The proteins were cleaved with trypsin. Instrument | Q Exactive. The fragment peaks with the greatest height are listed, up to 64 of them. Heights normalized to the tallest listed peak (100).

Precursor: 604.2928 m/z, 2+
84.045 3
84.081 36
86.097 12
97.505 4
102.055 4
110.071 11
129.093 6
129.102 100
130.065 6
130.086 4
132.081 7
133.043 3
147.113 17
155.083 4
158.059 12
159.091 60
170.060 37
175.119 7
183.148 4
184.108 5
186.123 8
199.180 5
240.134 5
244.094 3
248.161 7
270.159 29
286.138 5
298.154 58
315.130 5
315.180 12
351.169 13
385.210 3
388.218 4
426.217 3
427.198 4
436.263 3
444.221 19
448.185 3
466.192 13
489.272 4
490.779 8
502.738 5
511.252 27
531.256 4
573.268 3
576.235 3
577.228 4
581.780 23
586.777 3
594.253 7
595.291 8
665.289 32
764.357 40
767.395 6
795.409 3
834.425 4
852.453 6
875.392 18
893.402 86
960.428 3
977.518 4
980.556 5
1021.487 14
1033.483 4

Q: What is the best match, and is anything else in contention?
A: WKEVAQDCTK - 0.99

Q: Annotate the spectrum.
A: 147.113 is y1, 248.161 is y2, 351.169 is y3, 466.192 is y4, 594.253 is y5, 665.289 is y6, 764.357 is y7, 893.402 is y8, 1021.487 is y9, 511.252 is y9^2+, 315.180 is b2, 444.221 is b3, 960.428 is b8, 129.102 is y1-18, 130.086 is y1-17, 448.185 is y4-18, 576.235 is y5-18, 577.228 is y5-17, 875.392 is y8-18, 502.738 is y9-17^2+, 298.154 is b2-17, 426.217 is b3-18, 427.198 is b3-17, 595.291 is parent-18^2+, 244.094 is internal QD, 315.130 is internal AQD, 84.045 is imm. E-18, 84.081 is imm. K-17, 102.055 is imm. E, 159.091 is imm. W

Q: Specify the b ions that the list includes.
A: b2, b3 and b8.

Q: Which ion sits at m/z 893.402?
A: The signal at m/z 893.402 is annotated y8: the last 8 residues (EVAQDCTK), charge 1+.

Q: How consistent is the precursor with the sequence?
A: Calculated m/z 604.2924 implies an error of +0.6 ppm.

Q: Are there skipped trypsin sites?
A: Cleavage did not occur after K2; the total is 1.